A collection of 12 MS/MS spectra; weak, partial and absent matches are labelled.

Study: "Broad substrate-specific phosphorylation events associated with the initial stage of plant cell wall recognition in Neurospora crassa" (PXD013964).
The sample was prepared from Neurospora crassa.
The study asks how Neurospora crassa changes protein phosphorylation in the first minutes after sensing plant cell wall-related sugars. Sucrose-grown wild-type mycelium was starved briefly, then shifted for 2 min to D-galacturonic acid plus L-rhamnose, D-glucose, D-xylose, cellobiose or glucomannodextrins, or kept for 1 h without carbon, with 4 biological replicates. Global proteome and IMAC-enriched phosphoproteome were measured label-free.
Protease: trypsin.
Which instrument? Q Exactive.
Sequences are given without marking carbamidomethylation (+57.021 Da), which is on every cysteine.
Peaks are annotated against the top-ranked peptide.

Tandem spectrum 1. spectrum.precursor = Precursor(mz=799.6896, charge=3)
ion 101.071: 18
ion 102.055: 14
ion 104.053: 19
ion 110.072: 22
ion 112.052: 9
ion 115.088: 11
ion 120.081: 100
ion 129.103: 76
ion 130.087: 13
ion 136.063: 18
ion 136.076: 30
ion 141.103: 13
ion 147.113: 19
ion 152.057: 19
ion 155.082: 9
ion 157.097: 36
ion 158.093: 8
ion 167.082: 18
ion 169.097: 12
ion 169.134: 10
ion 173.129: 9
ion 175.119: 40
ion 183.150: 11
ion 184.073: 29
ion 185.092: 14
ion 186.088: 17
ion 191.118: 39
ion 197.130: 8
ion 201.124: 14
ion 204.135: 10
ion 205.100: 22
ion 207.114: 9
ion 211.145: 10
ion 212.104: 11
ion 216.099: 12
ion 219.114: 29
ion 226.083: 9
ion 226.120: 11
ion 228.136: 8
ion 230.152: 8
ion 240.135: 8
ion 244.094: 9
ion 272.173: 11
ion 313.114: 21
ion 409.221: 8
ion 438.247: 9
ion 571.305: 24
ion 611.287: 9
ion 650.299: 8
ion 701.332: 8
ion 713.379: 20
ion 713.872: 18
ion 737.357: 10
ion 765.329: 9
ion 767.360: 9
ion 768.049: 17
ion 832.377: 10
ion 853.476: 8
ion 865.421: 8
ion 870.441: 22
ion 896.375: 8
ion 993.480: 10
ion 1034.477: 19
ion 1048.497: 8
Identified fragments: 147.113 y1 +K | 204.135 y2 +G | 650.299 y7 | 765.329 y8 +D | 896.375 y9 +M | 219.114 b2 +AF | 129.103 y1-H2O | 130.087 y1-NH3 | 1048.497 b20-H3PO4++ | 191.118 a2 | 101.071 Imm-Q | 104.053 Imm-M | 120.081 Imm-F
Best candidate: AFIS[+79.9663]TKPSFSNLQMDANGGM[+15.9949]GK
Chance of being right: 25%
Competing matches: AFISTKPSFS[+79.9663]NLQMDANGGM[+15.9949]GK - 25%; AFISTKPS[+79.9663]FSNLQMDANGGM[+15.9949]GK - 25%; AFIST[+79.9663]KPSFSNLQMDANGGM[+15.9949]GK - 15%
Species: Neurospora crassa

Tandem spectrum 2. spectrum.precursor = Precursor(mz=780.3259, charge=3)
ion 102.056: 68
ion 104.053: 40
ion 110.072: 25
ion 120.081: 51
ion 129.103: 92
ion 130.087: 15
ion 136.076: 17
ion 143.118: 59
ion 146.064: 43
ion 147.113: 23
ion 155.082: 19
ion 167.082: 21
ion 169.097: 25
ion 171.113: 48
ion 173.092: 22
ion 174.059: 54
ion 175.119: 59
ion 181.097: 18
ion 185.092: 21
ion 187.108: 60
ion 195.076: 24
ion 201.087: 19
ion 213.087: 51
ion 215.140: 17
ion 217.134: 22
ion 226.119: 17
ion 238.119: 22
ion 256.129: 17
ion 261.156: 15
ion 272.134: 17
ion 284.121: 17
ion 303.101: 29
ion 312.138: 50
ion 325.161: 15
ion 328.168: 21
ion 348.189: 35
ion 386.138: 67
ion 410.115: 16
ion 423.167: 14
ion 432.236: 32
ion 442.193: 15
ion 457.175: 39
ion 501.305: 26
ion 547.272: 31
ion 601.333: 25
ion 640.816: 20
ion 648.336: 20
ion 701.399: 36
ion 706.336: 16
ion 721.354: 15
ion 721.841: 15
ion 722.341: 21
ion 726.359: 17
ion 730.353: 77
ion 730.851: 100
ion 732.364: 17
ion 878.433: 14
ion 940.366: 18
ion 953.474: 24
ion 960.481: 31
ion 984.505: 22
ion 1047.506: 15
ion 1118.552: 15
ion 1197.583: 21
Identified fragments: 147.113 y1 +K | 261.156 y2 +N | 348.189 y3 +S | 648.336 y6 +TAQ | 953.474 y9 +GTF | 1197.583 y11 +PF | 174.059 b1 +[+42.0106]-M | 303.101 b2 +E | 129.103 y1-H2O | 130.087 y1-NH3 | 878.433 y8-H2O | 640.816 y12-H3PO4++ | 706.336 y13-H3PO4++ | 386.138 b3-H2O | 457.175 b4-H2O | 146.064 a1 | 410.115 int(PMT[+79.9663]) | 102.056 Imm-E | 104.053 Imm-M | 120.081 Imm-F
Best candidate: [+42.0106]-METAEEPMT[+79.9663]PFGTFTAQSNK
Chance of being right: 90%
Competing matches: [+42.0106]-MET[+79.9663]AEEPMTPFGTFTAQSNK - 5%
Chemical formula: C97H148N23O38PS2
Mass error: +1.0 ppm
Species: Neurospora crassa

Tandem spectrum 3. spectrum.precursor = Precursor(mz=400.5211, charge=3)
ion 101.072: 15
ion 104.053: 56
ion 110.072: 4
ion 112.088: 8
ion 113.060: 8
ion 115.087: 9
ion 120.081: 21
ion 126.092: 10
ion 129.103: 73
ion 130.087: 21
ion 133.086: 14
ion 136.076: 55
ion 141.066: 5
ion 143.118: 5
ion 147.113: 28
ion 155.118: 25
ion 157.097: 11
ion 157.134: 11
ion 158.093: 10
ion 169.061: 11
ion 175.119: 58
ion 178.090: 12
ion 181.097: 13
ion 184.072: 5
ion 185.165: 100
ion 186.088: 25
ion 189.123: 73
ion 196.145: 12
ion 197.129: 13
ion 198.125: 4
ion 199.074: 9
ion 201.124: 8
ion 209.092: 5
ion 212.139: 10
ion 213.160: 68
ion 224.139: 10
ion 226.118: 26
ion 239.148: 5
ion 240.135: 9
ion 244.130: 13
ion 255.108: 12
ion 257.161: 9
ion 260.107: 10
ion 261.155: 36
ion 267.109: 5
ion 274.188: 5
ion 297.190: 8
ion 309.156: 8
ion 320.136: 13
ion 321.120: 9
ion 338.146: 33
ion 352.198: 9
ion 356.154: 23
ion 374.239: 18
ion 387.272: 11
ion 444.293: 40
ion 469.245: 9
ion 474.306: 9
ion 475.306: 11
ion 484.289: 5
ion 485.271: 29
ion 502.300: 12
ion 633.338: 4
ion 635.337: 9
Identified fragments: 147.113 y1 +K | 261.155 y2 +N | 374.239 y3 +L | 502.300 y4 +Q | 633.338 y5 +M | 186.088 b2 +AN | 129.103 y1-H2O | 130.087 y1-NH3 | 244.130 y2-NH3 | 484.289 y4-H2O | 485.271 y4-NH3 | 169.061 b2-NH3 | 255.108 b3-H3PO4 | 356.154 b4-H3PO4 | 469.245 b5-H3PO4 | 158.093 a2 | 101.072 Imm-Q | 104.053 Imm-M
Best candidate: ANS[+79.9663]TIMQLNK
Chance of being right: 75%
Competing matches: ANST[+79.9663]IMQLNK - 20%
Species: Neurospora crassa

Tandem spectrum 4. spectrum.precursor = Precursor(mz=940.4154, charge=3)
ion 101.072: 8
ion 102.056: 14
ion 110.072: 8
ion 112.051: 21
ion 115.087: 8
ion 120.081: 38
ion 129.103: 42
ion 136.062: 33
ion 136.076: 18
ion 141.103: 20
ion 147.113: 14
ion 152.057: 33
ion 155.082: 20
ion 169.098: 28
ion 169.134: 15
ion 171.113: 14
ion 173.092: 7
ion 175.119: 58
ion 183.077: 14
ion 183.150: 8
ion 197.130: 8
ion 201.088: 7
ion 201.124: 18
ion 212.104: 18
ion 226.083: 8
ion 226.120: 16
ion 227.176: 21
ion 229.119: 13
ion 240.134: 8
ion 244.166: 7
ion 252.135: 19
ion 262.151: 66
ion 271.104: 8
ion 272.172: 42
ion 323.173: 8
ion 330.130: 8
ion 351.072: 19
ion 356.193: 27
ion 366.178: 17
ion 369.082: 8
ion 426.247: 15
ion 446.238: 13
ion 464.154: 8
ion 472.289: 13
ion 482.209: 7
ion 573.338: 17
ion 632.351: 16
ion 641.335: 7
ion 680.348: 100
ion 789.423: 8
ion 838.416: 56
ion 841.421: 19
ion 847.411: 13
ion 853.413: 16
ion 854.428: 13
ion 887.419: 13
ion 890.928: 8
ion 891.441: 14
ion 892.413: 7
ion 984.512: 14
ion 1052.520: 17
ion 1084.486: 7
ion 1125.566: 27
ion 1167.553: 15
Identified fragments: 175.119 y1 +R | 446.238 y4 +AAE | 680.348 y6 +PH | 1052.520 y10 | 891.441 y8-NH3 | 426.247 b4-H3PO4 | 482.209 b9-H3PO4++ | 102.056 Imm-E | 110.072 Imm-H
Best candidate: RSS[+79.9663]LAS[+79.9663]NNAAAGPGPAANGSLDPHAAER
Chance of being right: 30%
Competing matches: RS[+79.9663]SLAS[+79.9663]NNAAAGPGPAANGSLDPHAAER - 25%

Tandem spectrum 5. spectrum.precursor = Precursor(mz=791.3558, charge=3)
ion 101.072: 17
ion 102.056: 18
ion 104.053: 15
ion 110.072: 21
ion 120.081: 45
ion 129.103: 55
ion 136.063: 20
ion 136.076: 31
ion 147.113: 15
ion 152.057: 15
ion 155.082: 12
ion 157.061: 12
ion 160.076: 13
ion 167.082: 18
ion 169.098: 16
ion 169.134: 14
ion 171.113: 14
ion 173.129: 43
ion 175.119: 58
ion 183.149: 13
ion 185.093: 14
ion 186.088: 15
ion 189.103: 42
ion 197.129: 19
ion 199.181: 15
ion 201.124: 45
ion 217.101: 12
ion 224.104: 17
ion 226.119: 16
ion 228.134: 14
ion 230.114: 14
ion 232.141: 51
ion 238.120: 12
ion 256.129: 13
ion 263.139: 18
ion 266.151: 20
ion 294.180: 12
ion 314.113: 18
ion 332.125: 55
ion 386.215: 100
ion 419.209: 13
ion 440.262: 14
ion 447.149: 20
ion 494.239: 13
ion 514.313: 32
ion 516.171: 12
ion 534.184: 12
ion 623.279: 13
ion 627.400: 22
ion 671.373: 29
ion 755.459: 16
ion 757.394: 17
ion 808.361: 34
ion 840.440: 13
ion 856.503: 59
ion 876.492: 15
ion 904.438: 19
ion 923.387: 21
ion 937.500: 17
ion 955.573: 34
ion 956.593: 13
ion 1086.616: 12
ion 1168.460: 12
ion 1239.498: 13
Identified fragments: 175.119 y1 +R | 386.215 y3 +PN | 514.313 y4 +K | 627.400 y5 +L | 755.459 y6 +Q | 856.503 y7 +T | 955.573 y8 +V | 1086.616 y9 +M | 671.373 y12++ +GPT | 757.394 y14++ +GD | 217.101 b2-H3PO4 | 332.125 b3-H3PO4 | 447.149 b4-H3PO4 | 534.184 b5-H3PO4 | 238.120 int(GPT-H2O) | 256.129 int(GPT) | 101.072 Imm-Q | 104.053 Imm-M | 120.081 Imm-F
Best candidate: S[+79.9663]FDDSNLGDGPTMVTQLKPNR
Chance of being right: 95%
Chemical formula: C96H155N28O38PS
Mass error: -2.5 ppm
Species: Neurospora crassa

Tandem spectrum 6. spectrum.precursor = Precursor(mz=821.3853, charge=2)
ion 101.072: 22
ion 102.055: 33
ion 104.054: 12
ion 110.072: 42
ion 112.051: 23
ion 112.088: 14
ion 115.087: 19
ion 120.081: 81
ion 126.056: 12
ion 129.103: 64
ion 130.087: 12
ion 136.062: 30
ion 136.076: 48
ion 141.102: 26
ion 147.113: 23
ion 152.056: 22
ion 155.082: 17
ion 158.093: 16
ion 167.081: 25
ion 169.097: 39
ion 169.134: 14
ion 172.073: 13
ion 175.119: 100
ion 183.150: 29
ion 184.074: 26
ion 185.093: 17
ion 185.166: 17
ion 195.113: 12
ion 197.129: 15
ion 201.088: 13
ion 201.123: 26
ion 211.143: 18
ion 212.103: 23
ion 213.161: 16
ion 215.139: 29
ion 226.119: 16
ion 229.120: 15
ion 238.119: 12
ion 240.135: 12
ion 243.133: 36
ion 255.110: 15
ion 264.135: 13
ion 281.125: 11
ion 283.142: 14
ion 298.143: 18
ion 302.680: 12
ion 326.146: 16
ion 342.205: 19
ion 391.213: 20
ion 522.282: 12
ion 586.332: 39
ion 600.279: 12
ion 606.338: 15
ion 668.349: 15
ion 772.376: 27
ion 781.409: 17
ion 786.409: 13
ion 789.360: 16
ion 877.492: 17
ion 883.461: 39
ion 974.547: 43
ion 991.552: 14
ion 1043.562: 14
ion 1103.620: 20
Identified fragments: 175.119 y1 +R | 606.338 y5 | 877.492 y8 +SAL | 974.547 y9 +P | 172.073 b2 +NG | 158.093 y1-NH3 | 1043.562 y10-H3PO4 | 522.282 y10-H3PO4++ | 255.110 b3-H2O | 112.088 Imm-R-NH3 | 120.081 Imm-F
Best candidate: NGTDLS[+79.9663]PSALANFVR
Chance of being right: 90%
Chemical formula: C67H109N20O26P
Mass error: +0.1 ppm
Species: Neurospora crassa

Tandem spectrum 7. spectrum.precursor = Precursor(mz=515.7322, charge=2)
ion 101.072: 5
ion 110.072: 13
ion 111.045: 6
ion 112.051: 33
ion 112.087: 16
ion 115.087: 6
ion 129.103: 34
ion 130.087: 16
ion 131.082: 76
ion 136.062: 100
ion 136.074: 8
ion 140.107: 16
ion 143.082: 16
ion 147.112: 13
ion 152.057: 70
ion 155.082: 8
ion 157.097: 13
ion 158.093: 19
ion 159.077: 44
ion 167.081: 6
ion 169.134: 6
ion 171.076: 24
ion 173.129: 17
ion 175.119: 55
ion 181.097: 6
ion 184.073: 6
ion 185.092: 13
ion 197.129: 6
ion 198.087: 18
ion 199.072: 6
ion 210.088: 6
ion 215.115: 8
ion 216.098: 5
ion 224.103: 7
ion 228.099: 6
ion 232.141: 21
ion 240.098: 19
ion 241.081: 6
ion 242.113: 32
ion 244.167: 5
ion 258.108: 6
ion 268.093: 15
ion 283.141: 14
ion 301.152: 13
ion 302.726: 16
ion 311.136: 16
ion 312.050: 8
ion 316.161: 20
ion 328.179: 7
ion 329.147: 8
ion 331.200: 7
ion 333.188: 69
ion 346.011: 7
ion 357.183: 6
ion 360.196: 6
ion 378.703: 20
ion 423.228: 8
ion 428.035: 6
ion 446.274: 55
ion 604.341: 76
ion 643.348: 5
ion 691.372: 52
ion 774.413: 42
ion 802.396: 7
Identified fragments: 175.119 y1 +R | 232.141 y2 +G | 333.188 y3 +T | 446.274 y4 +I | 604.341 y6 +SA | 691.372 y7 +S | 159.077 b2 +SA | 158.093 y1-NH3 | 215.115 y2-NH3 | 316.161 y3-NH3 | 774.413 y8-H3PO4 | 423.228 y9-H3PO4++ | 242.113 b3-H3PO4 | 329.147 b4-H3PO4 | 131.082 a2 | 112.087 Imm-R-NH3
Best candidate: SAT[+79.9663]SSAITGR
Chance of being right: 98%
Chemical formula: C37H68N13O19P
Mass error: +0.6 ppm
Species: Neurospora crassa

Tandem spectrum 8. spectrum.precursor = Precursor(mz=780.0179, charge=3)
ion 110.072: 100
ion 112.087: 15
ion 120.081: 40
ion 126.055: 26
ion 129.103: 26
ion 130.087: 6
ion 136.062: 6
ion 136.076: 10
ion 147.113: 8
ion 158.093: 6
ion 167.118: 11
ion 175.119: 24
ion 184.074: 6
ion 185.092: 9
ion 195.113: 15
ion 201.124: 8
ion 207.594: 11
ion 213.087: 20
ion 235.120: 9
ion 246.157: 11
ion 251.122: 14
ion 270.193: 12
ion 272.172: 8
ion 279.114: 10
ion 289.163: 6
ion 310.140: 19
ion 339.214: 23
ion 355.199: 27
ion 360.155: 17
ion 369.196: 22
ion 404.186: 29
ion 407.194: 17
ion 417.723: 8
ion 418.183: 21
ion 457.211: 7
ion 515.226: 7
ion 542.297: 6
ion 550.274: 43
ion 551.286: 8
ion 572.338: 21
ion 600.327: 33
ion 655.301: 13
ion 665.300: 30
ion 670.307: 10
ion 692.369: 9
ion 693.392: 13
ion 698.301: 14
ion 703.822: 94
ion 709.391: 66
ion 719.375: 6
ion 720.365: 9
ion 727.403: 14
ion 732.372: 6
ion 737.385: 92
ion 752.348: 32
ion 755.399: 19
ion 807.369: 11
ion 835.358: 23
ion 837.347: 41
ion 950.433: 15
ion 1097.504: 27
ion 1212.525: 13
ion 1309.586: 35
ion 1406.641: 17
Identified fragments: 175.119 y1 +R | 289.163 y2 +N | 550.274 y4 +FN | 665.300 y5 +D | 837.347 y7 +GD | 950.433 y8 +L | 1097.504 y9 +F | 1212.525 y10 +D | 1309.586 y11 +P | 655.301 y11++ | 1406.641 y12 +P | 703.822 y12++ | 752.348 y13++ +P | 270.193 b2 +RL | 698.301 b6 | 835.358 b7 +H | 418.183 b7++ | 158.093 y1-NH3 | 339.214 b3-H3PO4 | 600.327 b6-H3PO4 | 737.385 b7-H3PO4 | 369.196 b7-H3PO4++ | 417.723 b8-H3PO4++ | 670.307 a6 | 807.369 a7 | 167.118 int(PP-CO) | 185.092 int(PD-CO) | 195.113 int(PP) | 213.087 int(PD) | 235.120 int(HP) | 310.140 int(PPD) | 360.155 int(PDF) | 407.194 int(PPPD) | 457.211 int(PPDF) | 110.072 Imm-H | 112.087 Imm-R-NH3 | 120.081 Imm-F
Best candidate: RLS[+79.9663]GGFHPPPDFLGDDFNNR
Chance of being right: 99%
Chemical formula: C101H145N30O33P
Mass error: -0.4 ppm
Species: Neurospora crassa

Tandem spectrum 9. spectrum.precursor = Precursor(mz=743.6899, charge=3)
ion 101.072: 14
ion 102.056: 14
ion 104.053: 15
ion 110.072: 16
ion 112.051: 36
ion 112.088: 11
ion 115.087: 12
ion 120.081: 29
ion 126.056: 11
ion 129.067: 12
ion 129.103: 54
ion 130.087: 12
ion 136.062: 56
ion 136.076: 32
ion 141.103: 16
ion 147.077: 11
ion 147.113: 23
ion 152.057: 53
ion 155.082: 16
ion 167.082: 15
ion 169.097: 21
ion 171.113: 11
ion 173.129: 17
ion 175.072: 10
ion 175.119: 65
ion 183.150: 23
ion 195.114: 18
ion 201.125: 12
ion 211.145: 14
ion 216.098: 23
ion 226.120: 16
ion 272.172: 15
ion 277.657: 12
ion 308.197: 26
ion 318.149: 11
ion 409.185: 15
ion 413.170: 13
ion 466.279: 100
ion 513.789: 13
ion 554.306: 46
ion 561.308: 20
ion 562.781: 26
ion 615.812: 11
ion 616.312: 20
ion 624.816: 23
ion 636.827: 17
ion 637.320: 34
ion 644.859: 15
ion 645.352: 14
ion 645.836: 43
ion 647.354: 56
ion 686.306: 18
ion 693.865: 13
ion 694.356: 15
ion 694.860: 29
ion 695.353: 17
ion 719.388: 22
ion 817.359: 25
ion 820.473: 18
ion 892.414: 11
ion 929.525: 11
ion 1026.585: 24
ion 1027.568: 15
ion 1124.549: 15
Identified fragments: 175.119 y1 +R | 272.172 y2 +P | 466.279 y4 +PP | 817.359 y7 +PSS[+79.9663] | 409.185 y7++ | 1124.549 y10 +PPI | 562.781 y10++ | 175.072 b2 +SS | 719.388 y7-H3PO4 | 929.525 y9-H3PO4 | 1026.585 y10-H3PO4 | 513.789 y10-H3PO4++ | 147.077 a2 | 308.197 int(IPP) | 112.088 Imm-R-NH3
Best candidate: SSSSLNTSNNIPPIPSS[+79.9663]PPPR
Chance of being right: 70%
Competing matches: SSSSLNTSNNIPPIPS[+79.9663]SPPPR - 20%
Species: Neurospora crassa

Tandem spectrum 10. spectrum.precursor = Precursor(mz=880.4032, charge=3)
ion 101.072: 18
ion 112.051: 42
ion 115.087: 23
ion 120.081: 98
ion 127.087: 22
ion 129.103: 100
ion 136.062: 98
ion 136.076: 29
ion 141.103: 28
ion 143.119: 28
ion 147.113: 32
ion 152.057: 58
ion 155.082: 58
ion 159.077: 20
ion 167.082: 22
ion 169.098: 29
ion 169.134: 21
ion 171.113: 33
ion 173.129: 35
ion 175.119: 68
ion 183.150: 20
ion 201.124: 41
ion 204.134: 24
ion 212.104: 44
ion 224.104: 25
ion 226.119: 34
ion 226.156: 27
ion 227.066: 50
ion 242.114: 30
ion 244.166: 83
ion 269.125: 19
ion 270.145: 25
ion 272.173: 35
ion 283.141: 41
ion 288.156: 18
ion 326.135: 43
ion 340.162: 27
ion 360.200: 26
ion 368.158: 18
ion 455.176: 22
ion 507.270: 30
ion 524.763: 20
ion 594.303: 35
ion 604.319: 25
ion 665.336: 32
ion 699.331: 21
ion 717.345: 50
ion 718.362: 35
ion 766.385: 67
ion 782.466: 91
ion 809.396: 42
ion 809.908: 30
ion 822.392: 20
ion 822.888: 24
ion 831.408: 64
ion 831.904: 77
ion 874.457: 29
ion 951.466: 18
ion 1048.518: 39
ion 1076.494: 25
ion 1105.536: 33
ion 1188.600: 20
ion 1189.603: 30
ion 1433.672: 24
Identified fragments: 175.119 y1 +R | 360.200 y3 +GQ | 507.270 y4 +F | 594.303 y5 +S | 665.336 y6 +A | 766.385 y7 +T | 951.466 y9 +GQ | 1048.518 y10 +P | 524.763 y10++ | 1105.536 y11 +G | 1433.672 y15 | 717.345 y15++ | 1076.494 y23++ | 822.392 y18-NH3++ | 212.104 int(GGP) | 224.104 int(PGS-H2O) | 242.114 int(PGS) | 269.125 int(GGPG) | 283.141 int(PGQ) | 340.162 int(GPGQ) | 101.072 Imm-Q | 120.081 Imm-F | 822.888 y18-NH3++ isotope
Best candidate: AQGSGSS[+79.9663]LGGPGGLPGSSGPGQTASFGQR
Chance of being right: 35%
Competing matches: AQGS[+79.9663]GSSLGGPGGLPGSSGPGQTASFGQR - 30%; AQGSGS[+79.9663]SLGGPGGLPGSSGPGQTASFGQR - 25%
Species: Neurospora crassa

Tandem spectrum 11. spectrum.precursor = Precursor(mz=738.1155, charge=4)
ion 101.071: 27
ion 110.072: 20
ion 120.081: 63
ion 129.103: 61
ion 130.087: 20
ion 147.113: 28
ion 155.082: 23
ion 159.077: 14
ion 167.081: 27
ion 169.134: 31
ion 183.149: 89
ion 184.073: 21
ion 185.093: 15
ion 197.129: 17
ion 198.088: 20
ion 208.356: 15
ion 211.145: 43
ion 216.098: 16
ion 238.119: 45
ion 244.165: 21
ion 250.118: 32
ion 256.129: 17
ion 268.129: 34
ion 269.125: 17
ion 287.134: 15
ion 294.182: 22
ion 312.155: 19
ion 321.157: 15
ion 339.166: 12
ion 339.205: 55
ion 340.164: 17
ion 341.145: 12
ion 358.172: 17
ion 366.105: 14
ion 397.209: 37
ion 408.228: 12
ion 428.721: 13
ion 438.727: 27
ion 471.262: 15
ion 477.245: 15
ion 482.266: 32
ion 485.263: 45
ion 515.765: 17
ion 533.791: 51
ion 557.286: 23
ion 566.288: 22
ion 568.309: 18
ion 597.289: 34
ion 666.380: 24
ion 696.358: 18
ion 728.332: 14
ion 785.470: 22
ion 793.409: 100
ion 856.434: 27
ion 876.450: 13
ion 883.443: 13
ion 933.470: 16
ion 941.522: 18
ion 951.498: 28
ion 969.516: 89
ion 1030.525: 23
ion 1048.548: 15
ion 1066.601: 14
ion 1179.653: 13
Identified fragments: 147.113 y1 +K | 294.182 y2 +F | 482.266 y4 +ST | 597.289 y5 +D | 696.358 y6 +V | 793.409 y7 +P | 397.209 y7++ | 856.434 b8 | 428.721 b8++ | 969.516 b9 +L | 485.263 b9++ | 533.791 b10++ +P | 1179.653 b11 +I | 129.103 y1-H2O | 130.087 y1-NH3 | 876.450 y8-H3PO4 | 438.727 y8-H3PO4++ | 933.470 y9-H3PO4 | 1030.525 y10-H3PO4 | 515.765 y10-H3PO4++ | 566.288 y11-H3PO4++ | 951.498 b9-H2O | 941.522 a9 | 155.082 int(PG) | 159.077 int(SA) | 167.081 int(PS-H2O) | 169.134 int(PV-CO) | 183.149 int(LP-CO) | 185.093 int(PS) | 197.129 int(PV) | 198.088 int(QS-H2O) | 211.145 int(LP) | 216.098 int(QS) | 238.119 int(APS-H2O) | 256.129 int(APS) | 269.125 int(QSA-H2O) | 287.134 int(QSA) | 312.155 int(PVD) | 339.205 int(PIQ) | 358.172 int(QSAA) | 568.309 int(PIQSAA) | 101.071 Imm-Q | 110.072 Imm-H | 120.081 Imm-F
Best candidate: KLGHSEFGLPIQSAAPSTPGT[+79.9663]PVDSTFK
Chance of being right: 98%
Chemical formula: C129H202N33O44P
Mass error: +0.3 ppm
Species: Neurospora crassa

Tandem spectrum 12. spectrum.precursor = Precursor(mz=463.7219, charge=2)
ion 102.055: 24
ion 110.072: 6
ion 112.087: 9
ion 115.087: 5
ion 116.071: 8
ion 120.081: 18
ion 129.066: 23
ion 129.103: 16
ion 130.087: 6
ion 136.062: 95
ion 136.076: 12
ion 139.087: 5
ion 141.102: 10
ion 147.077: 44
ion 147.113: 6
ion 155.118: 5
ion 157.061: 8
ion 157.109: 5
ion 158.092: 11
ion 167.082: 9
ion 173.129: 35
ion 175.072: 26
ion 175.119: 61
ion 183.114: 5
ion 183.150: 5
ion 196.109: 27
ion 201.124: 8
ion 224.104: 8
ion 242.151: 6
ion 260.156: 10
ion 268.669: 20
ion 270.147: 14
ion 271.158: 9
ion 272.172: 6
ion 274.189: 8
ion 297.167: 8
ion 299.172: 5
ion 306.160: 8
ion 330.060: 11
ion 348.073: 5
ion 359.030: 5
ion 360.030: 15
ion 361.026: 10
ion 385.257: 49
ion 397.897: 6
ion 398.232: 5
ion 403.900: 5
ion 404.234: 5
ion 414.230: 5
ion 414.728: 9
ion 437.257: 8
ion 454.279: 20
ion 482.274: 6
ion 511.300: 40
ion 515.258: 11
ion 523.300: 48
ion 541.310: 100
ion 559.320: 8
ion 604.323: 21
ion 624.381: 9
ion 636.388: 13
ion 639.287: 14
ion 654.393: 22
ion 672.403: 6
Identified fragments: 175.119 y1 +R | 385.257 y3 +PI | 639.287 y5 +SS[+79.9663] | 175.072 b2 +SS | 157.109 y1-H2O | 158.092 y1-NH3 | 454.279 y4-H3PO4 | 541.310 y5-H3PO4 | 271.158 y5-H3PO4++ | 654.393 y6-H3PO4 | 157.061 b2-H2O | 270.147 b3-H2O | 147.077 a2 | 260.156 a3 | 414.728 p-H3PO4++ | 112.087 Imm-R-NH3
Best candidate: SSISS[+79.9663]PIR
Chance of being right: 95%
Chemical formula: C35H64N11O16P
Mass error: +2.4 ppm
Species: Neurospora crassa